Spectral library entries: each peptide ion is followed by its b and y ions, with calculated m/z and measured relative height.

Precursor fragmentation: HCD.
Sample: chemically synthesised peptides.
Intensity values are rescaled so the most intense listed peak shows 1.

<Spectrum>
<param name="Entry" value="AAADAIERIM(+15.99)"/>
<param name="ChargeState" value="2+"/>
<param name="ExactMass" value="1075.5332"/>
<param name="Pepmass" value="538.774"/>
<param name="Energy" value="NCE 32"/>
<Mz>143.0815 166.0532 214.1186 279.1373 329.1456 339.1862 400.1827 435.2384 513.2667 564.2810 677.3651 748.4022 798.4105 863.4291 911.4945 934.4662 1005.5034</Mz>
<rel>0.81 0.16 0.18 0.09 0.33 0.03 0.16 0.21 0.02 1.00 0.77 0.70 0.10 0.71 0.04 0.50 0.04</rel>
<label>"b2" "y1" "b3" "y2" "b4" "y5++" "b5" "y3" "b6" "y4" "y5" "y6" "b8" "y7" "b9" "y8" "y9"</label>
</Spectrum>

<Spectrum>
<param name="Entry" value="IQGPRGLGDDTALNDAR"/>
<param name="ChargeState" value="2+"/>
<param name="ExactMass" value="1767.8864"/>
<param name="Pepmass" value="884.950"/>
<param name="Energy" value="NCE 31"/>
<Mz>175.1190 242.1499 246.1561 361.1830 475.2259 552.3253 591.2991 735.8684 760.3948 762.3761 764.3792 875.4218 894.4792 1009.5061 1047.4701 1181.5909 1217.5757 1523.7449</Mz>
<rel>0.11 0.05 1.00 0.02 0.01 0.05 0.02 0.01 0.28 0.02 0.02 0.18 0.21 0.27 0.05 0.02 0.04 0.30</rel>
<label>"y1" "b2" "y2" "y3" "y4" "b5" "b12++" "y14++" "y7" "b15++" "y15++" "y8" "b9" "b10" "y10" "b12" "y12" "b15"</label>
</Spectrum>

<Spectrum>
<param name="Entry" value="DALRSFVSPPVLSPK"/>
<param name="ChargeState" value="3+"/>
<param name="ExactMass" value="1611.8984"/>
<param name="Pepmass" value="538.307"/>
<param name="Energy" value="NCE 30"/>
<Mz>147.1128 187.0713 244.1656 300.1554 320.7050 331.1976 345.6821 369.2314 412.7475 438.7323 444.2816 456.2565 487.2587 543.3501 640.4028 690.3569 713.9245 737.4556 789.4254 824.4876 876.4574</Mz>
<rel>0.07 0.07 0.20 0.02 0.14 0.08 0.02 1.00 0.07 0.10 0.03 0.02 0.04 0.03 0.93 0.44 0.07 0.66 0.43 0.33 0.55</rel>
<label>"y1" "b2" "y2" "b3" "y6++" "y3" "b6++" "y7++" "y8++" "b8++" "y4" "b4" "b9++" "y5" "y6" "b6" "y13++" "y7" "b7" "y8" "b8"</label>
</Spectrum>

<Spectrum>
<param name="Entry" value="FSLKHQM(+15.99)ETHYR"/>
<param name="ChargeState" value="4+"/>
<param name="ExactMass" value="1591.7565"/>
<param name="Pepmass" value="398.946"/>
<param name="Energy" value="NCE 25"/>
<Mz>175.1190 235.1077 238.1242 288.6481 338.1823 373.1663 415.8646 426.6871 453.5593 475.2412 482.5700 490.7164 509.2448 559.2458 576.2889 623.2933 705.3315</Mz>
<rel>0.02 0.04 0.03 0.08 0.08 0.03 0.10 0.02 0.31 0.06 1.00 0.03 0.01 0.22 0.03 0.12 0.03</rel>
<label>"y1" "b2" "y3++" "y4++" "y2" "y8+++" "y9+++" "y6++" "y10+++" "y3" "y11+++" "y7++" "b8++" "y8++" "y4" "y9++" "y5"</label>
</Spectrum>

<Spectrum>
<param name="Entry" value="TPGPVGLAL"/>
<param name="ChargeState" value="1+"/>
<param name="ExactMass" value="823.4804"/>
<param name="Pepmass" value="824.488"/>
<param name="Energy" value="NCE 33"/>
<Mz>199.1077 203.1390 256.1292 353.1819 373.2445 452.2504 509.2718 569.3657 622.3559 626.3872 693.3930 723.4399</Mz>
<rel>0.34 0.28 0.31 0.17 0.07 0.55 0.28 0.67 0.52 0.43 0.49 1.00</rel>
<label>"b2" "y2" "b3" "b4" "y4" "b5" "b6" "y6" "b7" "y7" "b8" "y8"</label>
</Spectrum>

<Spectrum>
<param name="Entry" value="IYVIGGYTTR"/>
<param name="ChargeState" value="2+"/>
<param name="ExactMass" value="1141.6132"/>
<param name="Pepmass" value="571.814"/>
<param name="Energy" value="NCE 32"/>
<Mz>175.1190 276.1666 277.1547 376.2231 384.2060 540.2776 597.2991 654.3206 767.4046 866.4730 867.4611 1029.5364</Mz>
<rel>0.05 0.02 1.00 0.25 0.02 0.03 0.13 0.89 0.75 0.70 0.22 0.12</rel>
<label>"y1" "y2" "b2" "b3" "y7++" "y4" "y5" "y6" "y7" "y8" "b8" "y9"</label>
</Spectrum>

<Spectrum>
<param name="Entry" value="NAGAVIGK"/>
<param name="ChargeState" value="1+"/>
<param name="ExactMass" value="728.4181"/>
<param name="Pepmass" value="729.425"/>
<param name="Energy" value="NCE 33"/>
<Mz>147.1128 186.0873 204.1343 243.1088 314.1459 317.2183 413.2143 416.2867 487.3239 526.2984 544.3453 615.3824</Mz>
<rel>0.08 0.16 0.20 0.29 1.00 0.52 0.76 0.23 0.08 0.14 0.11 0.07</rel>
<label>"y1" "b2" "y2" "b3" "b4" "y3" "b5" "y4" "y5" "b6" "y6" "y7"</label>
</Spectrum>

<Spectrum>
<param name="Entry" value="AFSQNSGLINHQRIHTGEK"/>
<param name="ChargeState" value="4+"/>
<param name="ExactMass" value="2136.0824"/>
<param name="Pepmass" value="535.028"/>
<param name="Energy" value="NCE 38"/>
<Mz>147.1128 219.1128 276.1554 333.1768 434.2245 482.6039 484.7672 530.6218 553.2967 571.2834 610.3182 611.3223 666.8602 723.4022 751.9130 795.4290 840.4686 852.4399 968.5272 1105.5861 1219.6290</Mz>
<rel>0.60 0.63 0.06 0.33 0.89 0.06 0.09 0.05 0.42 0.31 0.88 0.08 0.85 0.24 0.83 0.66 0.25 1.00 0.32 0.25 0.29</rel>
<label>"y1" "b2" "y2" "y3" "y4" "y12+++" "y8++" "y14+++" "y9++" "y5" "y10++" "y16+++" "y11++" "y12++" "y13++" "y14++" "y7" "b15++" "y8" "y9" "y10"</label>
</Spectrum>

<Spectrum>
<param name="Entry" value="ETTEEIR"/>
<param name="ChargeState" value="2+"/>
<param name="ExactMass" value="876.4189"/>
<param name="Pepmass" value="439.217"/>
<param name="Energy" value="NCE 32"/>
<Mz>175.1190 231.0975 288.2030 324.1716 417.2456 546.2882 647.3359 748.3835</Mz>
<rel>0.87 0.23 0.86 0.04 0.94 0.90 1.00 0.08</rel>
<label>"y1" "b2" "y2" "y5++" "y3" "y4" "y5" "y6"</label>
</Spectrum>

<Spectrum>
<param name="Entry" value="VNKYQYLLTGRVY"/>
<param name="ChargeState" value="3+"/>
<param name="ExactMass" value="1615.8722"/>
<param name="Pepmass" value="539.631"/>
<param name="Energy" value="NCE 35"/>
<Mz>182.0812 214.1186 281.1496 317.1714 342.2136 354.7056 398.7030 437.2507 494.2722 505.2769 595.3198 633.3355 702.3877 708.4039 759.4092 796.3988 821.4880 909.4828 984.5513 1112.6099 1275.6732</Mz>
<rel>0.03 0.05 0.02 0.01 0.03 0.01 0.04 0.02 0.33 0.06 1.00 0.11 0.04 0.86 0.03 0.17 0.15 0.06 0.06 0.04 0.04</rel>
<label>"y1" "b2" "y2" "b5++" "b3" "y6++" "b6++" "y3" "y4" "b4" "y5" "b5" "y11++" "y6" "y12++" "b6" "y7" "b7" "y8" "y9" "y10"</label>
</Spectrum>